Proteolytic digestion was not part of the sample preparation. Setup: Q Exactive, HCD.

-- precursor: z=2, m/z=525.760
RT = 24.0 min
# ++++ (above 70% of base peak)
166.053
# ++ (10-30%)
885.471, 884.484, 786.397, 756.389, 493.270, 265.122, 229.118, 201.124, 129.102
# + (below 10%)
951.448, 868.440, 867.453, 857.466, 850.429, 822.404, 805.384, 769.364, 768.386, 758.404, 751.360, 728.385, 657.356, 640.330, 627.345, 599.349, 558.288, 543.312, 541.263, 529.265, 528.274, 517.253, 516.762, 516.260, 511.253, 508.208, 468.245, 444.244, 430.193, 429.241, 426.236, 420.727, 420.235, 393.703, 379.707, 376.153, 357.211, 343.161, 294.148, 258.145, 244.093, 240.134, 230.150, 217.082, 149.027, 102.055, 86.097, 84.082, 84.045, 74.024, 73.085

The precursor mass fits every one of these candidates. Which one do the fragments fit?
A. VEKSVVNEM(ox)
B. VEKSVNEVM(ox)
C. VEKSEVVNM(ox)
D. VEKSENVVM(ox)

B (VEKSVNEVM(ox)). In terms of matched b and y ions, the counts are 9 for A, 13 for B, 7 for C and 10 for D.

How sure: 0.99
Assignments: 166.053 = y1+; 265.122 = y2+; 508.208 = y4+; 822.404 = y7+; 951.448 = y8+; 229.118 = b2+; 357.211 = b3+; 444.244 = b4+; 543.312 = b5+; 657.356 = b6+; 786.397 = b7+; 393.703 = b7++; 885.471 = b8+; 376.153 = y3-H2O+; 805.384 = y7-NH3+; 426.236 = b4-H2O+; 640.330 = b6-NH3+; 768.386 = b7-H2O+; 769.364 = b7-NH3+; 867.453 = b8-H2O+; 868.440 = b8-NH3+; 201.124 = a2+; 758.404 = a7+; 516.762 = p-H2O++; 517.253 = p-NH3++; 230.150 = int EK-CO; 240.134 = int EK-H2O; 244.093 = int NE; 258.145 = int EK; 343.161 = int VNE; 430.193 = int SVNE; 84.045 = imm(E-H2O); 84.082 = imm(K-NH3); 102.055 = imm(E)
Looks chimeric with: REIEVEKM(ox) (2+, m/z 525.27): 294.148 = y2+; 528.274 = b4+; 627.345 = b5+; 756.389 = b6+; 884.484 = b7+